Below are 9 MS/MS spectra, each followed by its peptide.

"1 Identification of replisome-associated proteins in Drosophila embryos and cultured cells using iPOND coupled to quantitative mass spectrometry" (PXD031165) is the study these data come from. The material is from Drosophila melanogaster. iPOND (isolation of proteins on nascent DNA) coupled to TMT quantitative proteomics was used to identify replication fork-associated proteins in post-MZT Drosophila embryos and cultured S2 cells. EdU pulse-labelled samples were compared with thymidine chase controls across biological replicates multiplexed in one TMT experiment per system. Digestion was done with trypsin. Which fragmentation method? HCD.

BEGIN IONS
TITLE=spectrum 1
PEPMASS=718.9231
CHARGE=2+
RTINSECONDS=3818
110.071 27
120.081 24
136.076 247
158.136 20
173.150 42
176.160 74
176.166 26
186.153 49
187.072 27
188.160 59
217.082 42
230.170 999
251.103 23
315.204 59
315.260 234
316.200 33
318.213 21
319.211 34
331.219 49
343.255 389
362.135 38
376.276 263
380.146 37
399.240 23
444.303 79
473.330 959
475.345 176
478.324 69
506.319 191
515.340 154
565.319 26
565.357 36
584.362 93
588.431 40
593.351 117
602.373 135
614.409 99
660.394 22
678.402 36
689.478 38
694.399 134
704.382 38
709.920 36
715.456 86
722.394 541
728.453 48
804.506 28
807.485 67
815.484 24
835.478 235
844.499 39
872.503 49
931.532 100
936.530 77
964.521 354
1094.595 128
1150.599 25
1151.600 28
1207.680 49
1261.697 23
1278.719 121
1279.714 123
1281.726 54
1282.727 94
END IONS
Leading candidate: [+229.1629]-LYSEIEPK[+229.1629]
Chance of being right: 0.99
Other contenders: none found
Mods: a TMT 6/10/11-plex tag on the N-terminus and a TMT 6/10/11-plex tag on K8; Chemical formula: C61[13C]8H111N11[15N]2O19; Bond coverage: 7 of 7; Organism: Drosophila melanogaster
Labelled peaks: intact tag (230.170) | y2 (473.330) | b4 (722.394) | b1 (343.255) | b6 (964.521) | y1 (376.276) | immonium Y (136.076) | b5 (835.478) | a1 (315.260) | b2 (506.319) | y3 (602.373) | a4 (694.399) | y7 (1094.595) | b3 (593.351) | y6 (931.532) | y3-H2O (584.362) | y4 (715.456) | a6 (936.530) | a2 (478.324) | a5 (807.485) | SE internal (217.082) | y5 (844.499) | b4-H2O (704.382) | YSE-H2O internal (362.135) | YSE internal (380.146) | precursor-H2O++ (709.920) | a3 (565.357) | YS internal (251.103)

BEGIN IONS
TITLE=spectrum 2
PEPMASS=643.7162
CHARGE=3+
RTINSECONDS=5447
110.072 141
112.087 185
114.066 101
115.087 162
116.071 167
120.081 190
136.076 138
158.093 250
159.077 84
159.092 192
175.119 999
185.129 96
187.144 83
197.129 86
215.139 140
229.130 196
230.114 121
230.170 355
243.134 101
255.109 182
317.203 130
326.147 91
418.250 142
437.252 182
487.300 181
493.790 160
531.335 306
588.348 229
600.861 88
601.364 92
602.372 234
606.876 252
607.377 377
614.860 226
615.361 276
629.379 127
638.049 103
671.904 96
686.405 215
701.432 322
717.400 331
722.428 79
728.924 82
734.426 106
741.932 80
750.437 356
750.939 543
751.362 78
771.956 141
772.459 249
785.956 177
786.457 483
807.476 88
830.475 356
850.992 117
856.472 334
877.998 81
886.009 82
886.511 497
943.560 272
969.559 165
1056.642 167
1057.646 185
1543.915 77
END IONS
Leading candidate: [+229.1629]-STLADRLLELTGAIAR
Chance of being right: 0.99
Other contenders: none found
Mods: a TMT 6/10/11-plex tag on the N-terminus; Chemical formula: C81[13C]4H150N23[15N]O26; Bond coverage: 14 of 15
Labelled peaks: y1 (175.119) | b12++ isotope (750.939) | b12++ (750.437) | y8 (830.475) | intact tag (230.170) | b6-NH3 (856.472) | b5 (717.400) | y7 (701.432) | b3 (531.335) | b9++ isotope (615.361) | y9 (943.560) | y11++ (606.876) | y1-NH3 (158.093) | b4 (602.372) | y6 (588.348) | b9++ (614.860) | y2-NH3 (229.130) | immonium R-NH3 (112.087) | y10 isotope (1057.646) | b6++ (437.252) | y5 (487.300) | b13++ (785.956) | y10 (1056.642) | b7-NH3 (969.559) | b2 (418.250) | TL internal (215.139) | b1 (317.203) | TGA internal (230.114) | LE internal (243.134) | LA internal (185.129) | TL-H2O internal (197.129) | TG internal (159.077) | TL-CO internal (187.144)

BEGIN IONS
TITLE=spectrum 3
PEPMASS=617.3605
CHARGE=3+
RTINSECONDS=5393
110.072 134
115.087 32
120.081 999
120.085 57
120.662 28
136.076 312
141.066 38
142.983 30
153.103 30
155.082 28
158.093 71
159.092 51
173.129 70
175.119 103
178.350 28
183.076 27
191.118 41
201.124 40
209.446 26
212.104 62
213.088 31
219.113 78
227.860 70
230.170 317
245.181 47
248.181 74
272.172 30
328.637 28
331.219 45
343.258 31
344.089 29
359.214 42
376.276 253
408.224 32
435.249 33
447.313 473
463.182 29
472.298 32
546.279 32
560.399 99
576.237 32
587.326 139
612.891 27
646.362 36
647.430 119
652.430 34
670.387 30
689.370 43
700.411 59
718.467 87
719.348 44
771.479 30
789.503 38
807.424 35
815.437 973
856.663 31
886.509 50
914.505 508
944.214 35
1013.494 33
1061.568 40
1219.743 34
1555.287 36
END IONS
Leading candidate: [+229.1629]-ELDLDVFAASLAK[+229.1629]
Chance of being right: 0.99
Other contenders: none found
Mods: a TMT 6/10/11-plex tag on the N-terminus and a TMT 6/10/11-plex tag on K13; Chemical formula: C79[13C]8H142N16[15N]2O25; Bond coverage: 12 of 12; Organism: Drosophila melanogaster
Labelled peaks: immonium F (120.081) | b5 (815.437) | b6 (914.505) | y2 (447.313) | intact tag (230.170) | y1 (376.276) | b3 (587.326) | y4 (647.430) | y3 (560.399) | y5 (718.467) | FA internal (219.113) | SL-CO internal (173.129) | b4 (700.411) | a6 (886.509) | a1 (331.219) | b1 (359.214) | FA-CO internal (191.118) | SL internal (201.124) | b7 (1061.568) | y6 (789.503) | b2 (472.298)

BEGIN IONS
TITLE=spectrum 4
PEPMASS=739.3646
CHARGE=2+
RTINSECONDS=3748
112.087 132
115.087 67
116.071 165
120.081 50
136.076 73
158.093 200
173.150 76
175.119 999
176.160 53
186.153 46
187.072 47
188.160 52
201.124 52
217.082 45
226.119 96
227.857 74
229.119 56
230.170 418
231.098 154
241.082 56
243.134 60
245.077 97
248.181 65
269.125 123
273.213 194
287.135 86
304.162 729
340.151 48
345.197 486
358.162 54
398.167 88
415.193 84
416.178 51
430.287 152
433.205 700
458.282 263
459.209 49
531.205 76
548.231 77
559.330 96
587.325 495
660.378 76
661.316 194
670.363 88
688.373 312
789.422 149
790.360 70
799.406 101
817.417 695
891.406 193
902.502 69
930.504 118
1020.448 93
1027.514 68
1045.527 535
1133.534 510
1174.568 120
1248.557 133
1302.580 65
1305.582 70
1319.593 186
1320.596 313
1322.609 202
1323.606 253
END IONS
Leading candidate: [+229.1629]-DLETELDEER
Chance of being right: 0.99
Other contenders: none found
Mods: a TMT 6/10/11-plex tag on the N-terminus; Chemical formula: C58[13C]4H101N14[15N]O26; Bond coverage: 9 of 9; Organism: Drosophila melanogaster
Labelled peaks: y1 (175.119) | y2 (304.162) | y3 (433.205) | b5 (817.417) | b7 (1045.527) | y9 (1133.534) | b3 (587.325) | b1 (345.197) | intact tag (230.170) | b4 (688.373) | b2 (458.282) | y1-NH3 (158.093) | y5 (661.316) | y7 (891.406) | ET internal (231.098) | a2 (430.287) | a5 (789.422) | immonium R-NH3 (112.087) | b8 (1174.568) | b6 (930.504) | b5-H2O (799.406) | DE internal (245.077) | a3 (559.330) | y8 (1020.448) | b4-H2O (670.363) | y2-NH3 (287.135) | y3-H2O (415.193) | y4 (548.231) | a4 (660.378) | y4-NH3 (531.205) | y6 (790.360) | a6 (902.502) | b7-H2O (1027.514) | LE internal (243.134) | LD internal (229.119) | ELD internal (358.162) | LD-CO internal (201.124) | y3-NH3 (416.178) | TELD internal (459.209) | ELD-H2O internal (340.151) | DE-CO internal (217.082)

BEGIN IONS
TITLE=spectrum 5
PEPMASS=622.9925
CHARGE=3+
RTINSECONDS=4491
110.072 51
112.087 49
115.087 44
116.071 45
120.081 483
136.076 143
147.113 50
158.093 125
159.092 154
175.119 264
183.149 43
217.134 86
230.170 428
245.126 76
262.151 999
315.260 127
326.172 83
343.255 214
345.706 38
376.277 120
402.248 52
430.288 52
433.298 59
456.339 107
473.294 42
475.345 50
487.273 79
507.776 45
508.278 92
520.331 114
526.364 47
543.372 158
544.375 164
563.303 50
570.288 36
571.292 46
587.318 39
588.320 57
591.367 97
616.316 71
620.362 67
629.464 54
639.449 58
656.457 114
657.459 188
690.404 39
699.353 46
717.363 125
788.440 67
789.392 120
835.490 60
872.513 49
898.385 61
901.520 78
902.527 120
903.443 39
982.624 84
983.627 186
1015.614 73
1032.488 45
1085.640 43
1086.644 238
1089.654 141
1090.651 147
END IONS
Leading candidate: [+229.1629]-AADETWEPFASGK[+229.1629]
Chance of being right: 0.99
Other contenders: none found
Mods: a TMT 6/10/11-plex tag on the N-terminus and a TMT 6/10/11-plex tag on K13; Chemical formula: C79[13C]8H129N17[15N]2O26; Bond coverage: 9 of 12; Organism: Bos taurus
Labelled peaks: immonium F (120.081) | intact tag (230.170) | immonium W (159.092) | b5 (717.363) | y1 (376.277) | y3 (520.331) | y4 (591.367) | b3 (487.273) | b4 (616.316) | y6 (835.490) | y2 (433.298) | a4 (588.320) | b5-H2O (699.353) | b7 (1032.488) | b6 (903.443)

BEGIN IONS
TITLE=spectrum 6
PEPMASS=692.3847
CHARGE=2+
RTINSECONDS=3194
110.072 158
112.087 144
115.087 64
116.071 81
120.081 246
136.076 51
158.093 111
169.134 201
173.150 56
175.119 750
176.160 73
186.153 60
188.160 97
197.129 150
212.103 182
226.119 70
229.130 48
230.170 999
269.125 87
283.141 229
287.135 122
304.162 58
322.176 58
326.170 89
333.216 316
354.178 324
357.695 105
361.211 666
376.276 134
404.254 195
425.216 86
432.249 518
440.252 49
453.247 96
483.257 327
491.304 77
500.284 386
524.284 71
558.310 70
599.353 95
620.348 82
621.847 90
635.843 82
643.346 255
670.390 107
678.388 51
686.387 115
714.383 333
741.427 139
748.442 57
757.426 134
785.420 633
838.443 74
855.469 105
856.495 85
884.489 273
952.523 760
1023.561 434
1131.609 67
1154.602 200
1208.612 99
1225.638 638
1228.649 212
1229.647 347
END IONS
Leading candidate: [+229.1629]-MAPNAAVPVER
Chance of being right: 0.99
Other contenders: none found
Mods: a TMT 6/10/11-plex tag on the N-terminus; Chemical formula: C57[13C]4H103N16[15N]O17S; Bond coverage: 9 of 10; Organism: Drosophila melanogaster
Labelled peaks: intact tag (230.170) | y9 (952.523) | y1 (175.119) | b1 (361.211) | b6 (785.420) | b2 (432.249) | y10 (1023.561) | y4 (500.284) | b5 (714.383) | y4-NH3 (483.257) | APNA internal (354.178) | a1 (333.216) | b7 (884.489) | b4 (643.346) | APN internal (283.141) | VP-CO internal (169.134) | a2 (404.254) | PN internal (212.103) | VP internal (197.129) | immonium R-NH3 (112.087) | y7 (741.427) | a6 (757.426) | y2-NH3 (287.135) | a5 (686.387) | y1-NH3 (158.093) | y6 (670.390) | y8 (855.469) | PNAAV internal (453.247) | y5 (599.353) | PVE internal (326.170) | a7 (856.495) | y8-NH3 (838.443) | y2 (304.162)

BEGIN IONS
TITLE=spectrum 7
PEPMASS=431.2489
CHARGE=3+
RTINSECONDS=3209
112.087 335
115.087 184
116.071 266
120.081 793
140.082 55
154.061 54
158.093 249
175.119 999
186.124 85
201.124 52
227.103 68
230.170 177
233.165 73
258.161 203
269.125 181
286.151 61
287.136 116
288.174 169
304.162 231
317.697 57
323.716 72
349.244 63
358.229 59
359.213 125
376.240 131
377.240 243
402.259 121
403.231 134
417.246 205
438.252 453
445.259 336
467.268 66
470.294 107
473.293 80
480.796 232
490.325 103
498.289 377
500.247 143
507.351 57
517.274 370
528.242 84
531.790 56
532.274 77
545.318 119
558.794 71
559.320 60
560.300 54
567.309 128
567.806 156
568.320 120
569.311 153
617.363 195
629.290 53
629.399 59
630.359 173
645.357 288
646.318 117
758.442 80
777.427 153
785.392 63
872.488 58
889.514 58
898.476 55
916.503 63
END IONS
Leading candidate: [+229.1629]-ERFLNVER
Chance of being right: 0.99
Other contenders: none found
Mods: a TMT 6/10/11-plex tag on the N-terminus; Chemical formula: C54[13C]4H95N16[15N]O16; Bond coverage: 7 of 7; Organism: Drosophila melanogaster
Labelled peaks: y1 (175.119) | immonium F (120.081) | b2-NH3 (498.289) | y4 (517.274) | b5++ (445.259) | immonium R-NH3 (112.087) | b3-NH3 (645.357) | y1-NH3 (158.093) | y2 (304.162) | b2++ (258.161) | intact tag (230.170) | y5 (630.359) | y6 (777.427) | y4-NH3 (500.247) | y3 (403.231) | b1 (359.213) | y2-NH3 (287.136) | b4-NH3 (758.442) | y7++ (467.268) | y7-NH3 (916.503) | y2-H2O (286.151) | b7++ (559.320) | b5 (889.514) | b5-NH3 (872.488)

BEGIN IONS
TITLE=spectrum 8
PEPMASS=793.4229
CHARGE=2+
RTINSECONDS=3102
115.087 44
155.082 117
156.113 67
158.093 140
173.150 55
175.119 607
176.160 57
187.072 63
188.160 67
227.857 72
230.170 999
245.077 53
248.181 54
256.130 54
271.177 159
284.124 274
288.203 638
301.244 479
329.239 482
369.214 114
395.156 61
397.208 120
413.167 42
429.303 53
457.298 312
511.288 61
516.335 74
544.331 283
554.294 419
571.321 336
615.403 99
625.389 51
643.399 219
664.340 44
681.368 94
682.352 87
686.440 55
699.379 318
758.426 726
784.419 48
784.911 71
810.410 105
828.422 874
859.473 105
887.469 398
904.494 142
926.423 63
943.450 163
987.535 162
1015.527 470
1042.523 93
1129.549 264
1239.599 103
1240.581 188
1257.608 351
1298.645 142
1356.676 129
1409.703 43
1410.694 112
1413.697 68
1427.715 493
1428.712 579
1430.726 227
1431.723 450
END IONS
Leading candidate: [+229.1629]-VQSVDEQPGEIR
Chance of being right: 0.99
Other contenders: none found
Mods: a TMT 6/10/11-plex tag on the N-terminus; Chemical formula: C64[13C]4H113N18[15N]O24; Bond coverage: 9 of 11; Organism: Drosophila melanogaster
Labelled peaks: intact tag (230.170) | y7 (828.422) | b5 (758.426) | y2 (288.203) | y1 (175.119) | b1 (329.239) | a1 (301.244) | b7 (1015.527) | y5-NH3 (554.294) | b6 (887.469) | y11 (1257.608) | y5 (571.321) | y6 (699.379) | b2 (457.298) | b3 (544.331) | PGE internal (284.124) | y10 (1129.549) | b4 (643.399) | y11-NH3 (1240.581) | y8 (943.450) | a7 (987.535) | y2-NH3 (271.177) | b10 (1298.645) | y1-NH3 (158.093) | PGEI internal (397.208) | PG internal (155.082) | a6 (859.473) | y7-H2O (810.410) | y11-H2O (1239.599) | a4 (615.403) | y6-H2O (681.368) | y9 (1042.523) | y6-NH3 (682.352) | a3 (516.335) | precursor-NH3++ (784.911) | GE internal (187.072) | y8-NH3 (926.423) | a2 (429.303) | DE internal (245.077) | b4-H2O (625.389) | precursor-H2O++ (784.419)

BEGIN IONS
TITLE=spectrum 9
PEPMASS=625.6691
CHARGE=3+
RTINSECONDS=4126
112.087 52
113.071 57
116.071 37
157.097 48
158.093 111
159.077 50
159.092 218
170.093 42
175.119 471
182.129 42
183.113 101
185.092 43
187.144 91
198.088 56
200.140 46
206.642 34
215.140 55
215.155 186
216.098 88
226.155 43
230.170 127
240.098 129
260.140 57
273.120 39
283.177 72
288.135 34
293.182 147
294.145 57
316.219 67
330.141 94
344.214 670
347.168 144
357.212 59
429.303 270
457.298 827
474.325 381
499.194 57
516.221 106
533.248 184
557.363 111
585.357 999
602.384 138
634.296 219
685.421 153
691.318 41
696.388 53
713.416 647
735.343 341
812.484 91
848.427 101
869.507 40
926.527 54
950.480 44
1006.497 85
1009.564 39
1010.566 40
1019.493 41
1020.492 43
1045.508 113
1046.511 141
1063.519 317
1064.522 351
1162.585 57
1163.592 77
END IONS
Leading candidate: [+229.1629]-NIQQVGGTLTTWGDR
Chance of being right: 0.99
Other contenders: none found
Mods: a TMT 6/10/11-plex tag on the N-terminus; Chemical formula: C78[13C]4H132N23[15N]O26; Bond coverage: 13 of 14; Organism: Drosophila melanogaster
Labelled peaks: b3 (585.357) | b2 (457.298) | b1 (344.214) | b4 (713.416) | y1 (175.119) | y10 isotope (1064.522) | y6 (735.343) | y10 (1063.519) | a2 (429.303) | y5 (634.296) | immonium W (159.092) | y4 (533.248) | a4 (685.421) | y3 (347.168) | y10-H2O isotope (1046.511) | intact tag (230.170) | y10-H2O (1045.508) | y1-NH3 (158.093) | a3 (557.363) | y4-NH3 (516.221) | y7 (848.427) | y3-NH3 (330.141) | b5 (812.484) | TL-CO internal (187.144) | GGT internal (216.098) | y9 (1006.497) | y11 isotope (1163.592) | a1 (316.219) | TW-CO internal (260.140) | y11 (1162.585) | GGT-H2O internal (198.088) | TL internal (215.140) | b7 (926.527) | b4-NH3 (696.388) | immonium R-NH3 (112.087) | GT internal (159.077) | VG internal (157.097) | b6 (869.507) | b8-H2O isotope (1010.566) | b8-H2O (1009.564) | y2-NH3 (273.120) | TW internal (288.135)